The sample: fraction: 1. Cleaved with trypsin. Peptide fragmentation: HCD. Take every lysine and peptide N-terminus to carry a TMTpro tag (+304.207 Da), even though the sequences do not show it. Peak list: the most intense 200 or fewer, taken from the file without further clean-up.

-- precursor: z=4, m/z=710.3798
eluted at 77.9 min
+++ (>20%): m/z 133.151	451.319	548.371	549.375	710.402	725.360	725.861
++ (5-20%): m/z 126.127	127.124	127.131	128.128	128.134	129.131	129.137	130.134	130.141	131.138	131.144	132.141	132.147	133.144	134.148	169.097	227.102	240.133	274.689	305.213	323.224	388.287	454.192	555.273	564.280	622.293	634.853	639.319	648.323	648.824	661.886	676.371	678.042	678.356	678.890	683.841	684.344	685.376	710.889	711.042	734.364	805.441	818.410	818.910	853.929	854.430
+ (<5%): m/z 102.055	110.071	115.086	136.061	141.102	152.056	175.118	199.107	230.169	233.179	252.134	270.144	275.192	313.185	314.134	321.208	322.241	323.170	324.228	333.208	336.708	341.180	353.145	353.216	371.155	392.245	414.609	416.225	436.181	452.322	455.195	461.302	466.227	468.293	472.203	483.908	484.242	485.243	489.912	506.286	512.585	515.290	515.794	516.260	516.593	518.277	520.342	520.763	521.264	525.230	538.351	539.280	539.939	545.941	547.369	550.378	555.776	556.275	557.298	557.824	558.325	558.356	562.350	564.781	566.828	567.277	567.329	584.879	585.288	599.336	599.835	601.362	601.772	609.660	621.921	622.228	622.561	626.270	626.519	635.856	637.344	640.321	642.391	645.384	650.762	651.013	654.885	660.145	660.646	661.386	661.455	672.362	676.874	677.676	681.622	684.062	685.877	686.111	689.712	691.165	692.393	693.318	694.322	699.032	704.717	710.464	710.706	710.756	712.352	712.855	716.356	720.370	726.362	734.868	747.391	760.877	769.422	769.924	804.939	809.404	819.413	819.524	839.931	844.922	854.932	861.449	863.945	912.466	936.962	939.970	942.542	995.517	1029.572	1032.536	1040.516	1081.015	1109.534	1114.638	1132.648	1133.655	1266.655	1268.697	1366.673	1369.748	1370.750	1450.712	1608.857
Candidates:
1. RAAS(+79.97)AAGASPAATPAAPESGTIPK	50%
2. RAASAAGAS(+79.97)PAATPAAPESGTIPK	25%
Too few site-determining ions to place the modification firmly.
Observed mass: 2837.490 Da
Interpreted peaks for the first candidate: E immonium at 102.055, reporter ion at 126.127, reporter ion at 127.124, reporter ion at 127.131, reporter ion at 128.128, reporter ion at 128.134, reporter ion at 129.131, reporter ion at 129.137, reporter ion at 130.134, reporter ion at 130.141, reporter ion at 131.138, reporter ion at 131.144, reporter ion at 132.141, reporter ion at 132.147, reporter ion at 133.144, reporter ion at 133.151, reporter ion at 134.148, int(PA-CO) at 141.102, int(PA) at 169.097, int(TP) at 199.107, int(PE) at 227.102, int(PAA) at 240.133, int(ATP-H2O) at 252.134, int(ATP) at 270.144, y2^2 at 274.689, y2^2 M+1 at 275.192, tag ion at 305.213, int(PES) at 314.134, b4-H3PO4^2 at 336.708, int(PAAT) at 341.180, int(PESG) at 371.155, y1 at 451.319, y1 M+1 at 452.322, int(PAAPE) at 466.227, int(PESGT) at 472.203, b9-H3PO4^2 at 515.290, b9-H3PO4^2 M+1 at 515.794, b8^2 at 520.763, b8^2 M+1 at 521.264, y2 at 548.371, y2 M+1 at 549.375, y2 M+2 at 550.378, b9-H2O^2 at 555.273, b9-H2O^2 M+1 at 555.776, b9-H2O^2 M+2 at 556.275, y8-H2O^2 at 557.824, y8-H2O^2 M+1 at 558.325, b9^2 at 564.280, b9^2 M+1 at 564.781, y8^2 at 566.828, y8^2 M+1 at 567.329, int(PESGTI) at 585.288, b11-H3PO4^2 at 599.336, b11-H3PO4^2 M+1 at 599.835, b12-H3PO4^2 at 634.853, b11-H2O^2 at 639.319, b11^2 at 648.323, b11^2 M+1 at 648.824, y3 at 661.455, b12^2 at 683.841, b12^2 M+1 at 684.344, b13-H3PO4^2 at 685.376, b13-H3PO4^2 M+1 at 685.877, b13-H2O^2 at 725.360, b13-H2O^2 M+1 at 725.861, b13-H2O^2 M+2 at 726.362, b13^2 at 734.364, b13^2 M+1 at 734.868, b15-H3PO4^2 at 769.422, b15-H3PO4^2 M+1 at 769.924, b16-H3PO4^2 at 804.939, b16-H3PO4^2 M+1 at 805.441, b15-H2O^2 at 809.404, b15^2 at 818.410, b15^2 M+1 at 818.910, b15^2 M+2 at 819.413, y5 at 819.524, b16-H2O^2 at 844.922, b16^2 at 853.929, b16^2 M+1 at 854.430, b16^2 M+2 at 854.932, b6 at 912.466, b8-H3PO4 at 942.542, b9-H3PO4 at 1029.572, b8 at 1040.516, b21-NH3^2 at 1081.015, b9-H2O at 1109.534, y8-H2O at 1114.638, y8 at 1132.648, y8 M+1 at 1133.655, b12-H3PO4 at 1268.697, b12 at 1366.673, b13-H3PO4 at 1369.748, b13-H3PO4 M+1 at 1370.750